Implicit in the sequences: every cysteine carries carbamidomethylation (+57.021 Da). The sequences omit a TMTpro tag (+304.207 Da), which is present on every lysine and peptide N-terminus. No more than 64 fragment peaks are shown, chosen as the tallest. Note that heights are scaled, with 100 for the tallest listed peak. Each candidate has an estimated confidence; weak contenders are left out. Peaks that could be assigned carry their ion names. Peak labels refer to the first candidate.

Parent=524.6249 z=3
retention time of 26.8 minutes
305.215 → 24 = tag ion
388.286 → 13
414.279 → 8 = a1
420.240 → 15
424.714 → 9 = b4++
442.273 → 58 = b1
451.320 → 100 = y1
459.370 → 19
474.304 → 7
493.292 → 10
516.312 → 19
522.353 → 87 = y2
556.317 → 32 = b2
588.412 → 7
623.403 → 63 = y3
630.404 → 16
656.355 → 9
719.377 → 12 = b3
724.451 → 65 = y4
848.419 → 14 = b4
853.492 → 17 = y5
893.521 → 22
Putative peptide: HNYETTAK
Reliability: very high, 99%
Monoisotopic mass: 1570.8601 Da
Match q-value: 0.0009
Protein match: Sarcolemmal membrane-associated protein (SLMAP, Q14BN4)
Position in protein: 248-255
Protein's organism: Homo sapiens
Precursor neutral mass: 1570.853 Da

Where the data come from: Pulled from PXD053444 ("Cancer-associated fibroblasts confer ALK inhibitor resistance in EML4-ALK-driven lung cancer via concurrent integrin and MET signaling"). The sample material stems from Homo sapiens. Urea lysis, reduction/alkylation, Lys-C digestion, TMTpro 16-plex labelling, pooling, high-pH reversed-phase fractionation into 24 concatenated fractions; nanoLC C18 120-min gradient, Q Exactive HF-X, top-20 DDA. Conditions of this sample: run type: fraction series; extract: whole proteome (no phospho-enrichment); tmt channels: vehicle (DMSO) or ALK inhibitor (AL1), monoculture or coculture with fibroblasts, 4 replicates each; fraction: 12.